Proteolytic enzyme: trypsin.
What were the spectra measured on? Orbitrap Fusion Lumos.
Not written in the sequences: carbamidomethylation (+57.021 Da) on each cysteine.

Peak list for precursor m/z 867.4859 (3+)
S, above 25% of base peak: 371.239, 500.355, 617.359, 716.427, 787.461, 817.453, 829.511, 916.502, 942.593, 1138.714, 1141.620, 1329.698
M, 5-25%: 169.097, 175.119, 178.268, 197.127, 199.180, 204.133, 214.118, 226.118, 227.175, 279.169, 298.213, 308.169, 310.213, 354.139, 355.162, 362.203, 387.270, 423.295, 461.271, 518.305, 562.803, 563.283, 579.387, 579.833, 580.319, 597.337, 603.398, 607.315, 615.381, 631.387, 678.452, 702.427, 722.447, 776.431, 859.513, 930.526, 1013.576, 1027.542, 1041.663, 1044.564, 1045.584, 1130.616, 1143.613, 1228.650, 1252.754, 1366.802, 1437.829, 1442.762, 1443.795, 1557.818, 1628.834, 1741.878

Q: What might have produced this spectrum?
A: NVKPLLGHLADLTSPQEATDIVIR
Confidence in the match: 99%

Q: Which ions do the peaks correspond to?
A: 175.119: y1; 199.180: internal-LL-28; 214.118: b2; 226.118: internal-PQ; 227.175: internal-LL; 308.169: internal-LGH; 355.162: internal-PQE; 387.270: y3; 500.355: y4; 518.305: internal-PLLGH; 562.803: y10-17(2+); 579.833: b11(2+); 615.381: y5; 631.387: internal-PLLGHL; 716.427: y6; 722.447: b7; 787.461: y7; 859.513: b8; 916.502: y8; 1027.542: y9-17; 1044.564: y9; 1141.620: y10; 1228.650: y11; 1329.698: y12; 1557.818: y14; 1628.834: y15

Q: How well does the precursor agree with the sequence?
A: The calculated m/z is 867.4851, so the error is +1.0 ppm.

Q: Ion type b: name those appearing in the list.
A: b2, b7, b8 and b11.